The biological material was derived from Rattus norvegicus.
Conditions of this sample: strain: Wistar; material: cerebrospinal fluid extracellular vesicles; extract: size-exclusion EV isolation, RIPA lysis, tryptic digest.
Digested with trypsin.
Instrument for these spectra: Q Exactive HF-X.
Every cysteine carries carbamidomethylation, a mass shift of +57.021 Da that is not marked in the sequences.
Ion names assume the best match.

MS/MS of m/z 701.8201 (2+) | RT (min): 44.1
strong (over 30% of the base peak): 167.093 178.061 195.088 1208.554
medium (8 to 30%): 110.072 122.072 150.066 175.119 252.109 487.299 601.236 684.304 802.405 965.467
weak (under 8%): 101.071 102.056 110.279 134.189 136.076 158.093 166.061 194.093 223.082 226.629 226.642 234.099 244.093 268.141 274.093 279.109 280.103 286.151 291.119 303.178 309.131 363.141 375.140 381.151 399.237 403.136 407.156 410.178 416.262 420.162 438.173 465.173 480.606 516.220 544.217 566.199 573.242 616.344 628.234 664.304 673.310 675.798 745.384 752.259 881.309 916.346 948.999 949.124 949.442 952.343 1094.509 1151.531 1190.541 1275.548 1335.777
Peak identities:
Imm-Q: 101.07
Imm-E: 102.06
Imm-H: 110.07
Imm-Y: 136.08
y1-NH3+: 158.09
a2+: 167.09
y1+: 175.12
b2+: 195.09
b3-H2O+: 234.10
int. GGE: 244.09
b3+: 252.11
y2-NH3+: 286.15
b4-H2O+: 291.12
y2+: 303.18
b4+: 309.13
int. HGGE: 381.15
y3-NH3+: 399.24
int. GGEY: 407.16
a5+: 410.18
y3+: 416.26
b5-H2O+: 420.16
b5+: 438.17
y4+: 487.30
a6+: 573.24
b6+: 601.24
y5+: 616.34
y12-H2O++: 664.30
y12++: 673.31
y6+: 745.38
y7+: 802.41
b9+: 916.35
y8+: 965.47
y9+: 1094.51
y10+: 1151.53
y11-H2O+: 1190.54
y11+: 1208.55
ID: GHGGEYGEEALQR, probability 99%
Modified residues: none | Formula: C58H87N19O22 | Error: -1.2 ppm | Matched intensity: 74% | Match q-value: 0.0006 | Order taken from the database: none